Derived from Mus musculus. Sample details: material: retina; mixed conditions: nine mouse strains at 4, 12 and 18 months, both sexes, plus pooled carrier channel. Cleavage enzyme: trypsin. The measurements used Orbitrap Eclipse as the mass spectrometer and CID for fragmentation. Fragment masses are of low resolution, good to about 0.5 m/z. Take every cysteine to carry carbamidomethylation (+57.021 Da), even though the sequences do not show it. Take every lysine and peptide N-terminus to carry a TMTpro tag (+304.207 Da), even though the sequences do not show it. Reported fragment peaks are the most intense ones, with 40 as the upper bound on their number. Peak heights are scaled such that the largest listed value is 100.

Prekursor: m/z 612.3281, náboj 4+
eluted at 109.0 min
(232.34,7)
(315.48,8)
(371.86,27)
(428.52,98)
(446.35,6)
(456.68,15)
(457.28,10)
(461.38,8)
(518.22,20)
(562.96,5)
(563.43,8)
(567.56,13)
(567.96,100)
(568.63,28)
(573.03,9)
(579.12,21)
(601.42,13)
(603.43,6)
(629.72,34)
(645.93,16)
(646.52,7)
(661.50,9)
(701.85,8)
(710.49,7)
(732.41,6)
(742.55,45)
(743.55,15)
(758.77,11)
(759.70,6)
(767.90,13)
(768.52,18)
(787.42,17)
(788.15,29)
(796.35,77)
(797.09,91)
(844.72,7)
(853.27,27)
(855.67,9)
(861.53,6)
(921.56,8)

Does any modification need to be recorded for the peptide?
No modifications to list.

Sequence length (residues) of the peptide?
Residues: 21.

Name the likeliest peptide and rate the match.
PGGLLLGDEAPNFEANTTIGR
Estimated probability: 99%

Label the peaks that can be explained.
y2+ +GR = 232.34, y4+ +TI = 446.35, y6+ +NT = 661.50, y7+ +A = 732.41, y8+ +E = 861.53, y12++ = 645.93, y13++ +E = 710.49, y14++ +D = 767.90, y15++ +G = 796.35, y16++ +L = 853.27, b4+ = 629.72, b5+ +L = 742.55, b5++ = 371.86, b6+ +L = 855.67, b9++ +GDE = 579.12, y15-H2O++ = 787.42, y11-H2O++ or a4+ = 601.42, b5+ iso1 = 743.55

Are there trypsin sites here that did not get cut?
None present.